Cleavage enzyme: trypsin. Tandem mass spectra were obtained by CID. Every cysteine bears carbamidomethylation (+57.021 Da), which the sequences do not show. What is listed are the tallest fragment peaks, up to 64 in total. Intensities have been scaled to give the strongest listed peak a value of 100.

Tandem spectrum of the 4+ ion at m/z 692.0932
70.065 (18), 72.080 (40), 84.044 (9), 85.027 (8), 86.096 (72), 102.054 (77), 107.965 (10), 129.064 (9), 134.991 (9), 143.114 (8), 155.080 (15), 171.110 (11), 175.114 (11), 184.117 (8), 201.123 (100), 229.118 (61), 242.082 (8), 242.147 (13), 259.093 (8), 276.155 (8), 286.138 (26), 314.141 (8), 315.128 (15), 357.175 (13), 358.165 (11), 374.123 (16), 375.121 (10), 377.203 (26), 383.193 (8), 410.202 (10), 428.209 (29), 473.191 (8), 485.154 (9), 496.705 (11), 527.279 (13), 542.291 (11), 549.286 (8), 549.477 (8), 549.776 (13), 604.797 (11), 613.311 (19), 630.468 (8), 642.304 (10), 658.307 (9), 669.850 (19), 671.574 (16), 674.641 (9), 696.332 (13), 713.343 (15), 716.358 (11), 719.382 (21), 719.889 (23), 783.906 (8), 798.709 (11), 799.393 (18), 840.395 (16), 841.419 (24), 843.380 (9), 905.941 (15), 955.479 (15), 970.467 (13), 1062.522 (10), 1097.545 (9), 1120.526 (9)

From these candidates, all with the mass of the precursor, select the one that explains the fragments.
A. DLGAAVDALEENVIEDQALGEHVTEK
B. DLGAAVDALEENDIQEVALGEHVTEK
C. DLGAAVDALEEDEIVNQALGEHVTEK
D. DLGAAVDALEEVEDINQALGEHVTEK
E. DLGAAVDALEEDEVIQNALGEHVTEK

Candidate E: DLGAAVDALEEDEVIQNALGEHVTEK.

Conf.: 0.99
Peak assignments: y2+ +EK = 276.16 | y3+ +T = 377.20 | y7+ = 799.39 | y10+ +NAL = 1097.55 | y10++ = 549.29 | y11++ +Q = 613.31 | y12++ +I = 669.85 | y13++ +V = 719.38 | y14++ +E = 783.91 | y15++ +D = 841.42 | y16++ +E = 905.94 | y17++ +E = 970.47 | y19++ +AL = 1062.52 | b2+ +DL = 229.12 | b3+ +G = 286.14 | b4+ +A = 357.18 | b5+ +A = 428.21 | b6+ +V = 527.28 | b7+ +D = 642.30 | b8+ +A = 713.34 | b10+ +LE = 955.48 | y11-NH3++ = 604.80 | b5-H2O+ = 410.20 | a2+ = 201.12 | internal GA = 129.06 | internal IQ = 242.15 | internal EE = 259.09 | immonium V = 72.08 | immonium E-H2O = 84.04 | immonium L/I = 86.10 | immonium E = 102.05 | y13++ isotope = 719.89